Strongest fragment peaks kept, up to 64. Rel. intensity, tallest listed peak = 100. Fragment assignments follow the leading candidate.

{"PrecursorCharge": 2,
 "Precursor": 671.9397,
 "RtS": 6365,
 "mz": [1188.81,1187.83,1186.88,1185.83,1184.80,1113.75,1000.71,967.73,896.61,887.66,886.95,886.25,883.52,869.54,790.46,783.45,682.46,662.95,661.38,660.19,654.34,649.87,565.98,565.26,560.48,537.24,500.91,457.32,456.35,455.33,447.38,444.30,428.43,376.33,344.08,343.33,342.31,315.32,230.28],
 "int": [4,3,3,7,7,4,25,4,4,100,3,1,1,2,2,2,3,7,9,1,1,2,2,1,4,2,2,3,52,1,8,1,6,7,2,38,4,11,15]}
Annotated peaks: y6 at 887.66, b2 at 456.35, b1 at 343.33, y7 at 1000.71, a1 at 315.32, y4 at 661.38, y2 at 447.38, prec-H2O++ at 662.95, y1 at 376.33, a2 at 428.43, y3 at 560.48, b7 at 967.73, b6 at 896.61, b4 at 682.46, b2 isotope at 457.32, b5 at 783.45, y5 at 790.46, y6-H2O at 869.54
Possible peptides: {"(+229.16)-IIPETLAK(+229.16)": 0.99}
Modified residues: a TMT 6/10/11-plex tag on the N-terminus and a TMT 6/10/11-plex tag on K8
Monoisotopic mass: 1341.8637 Da
Error: +0.8 ppm
Intensity explained: 81%
Bonds covered: 7 of 7
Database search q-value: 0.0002
From protein: Calponin-homology (CH) domain-containing protein (PAPYR_2398, A0ABQ8UUW7)
Residues whose order the peaks leave open: none

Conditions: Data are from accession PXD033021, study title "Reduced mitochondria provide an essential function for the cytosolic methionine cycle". Sampled organism(s): Paratrimastix pyriformis. Recorded for this sample: material: cells; tmt channels: differential centrifugation subcellular fractions (LOPIT). The peptides come from proteins digested with trypsin. Fragmentation by CID; spectra measured on Orbitrap Fusion. Fragment m/z values are accurate only to about 0.5.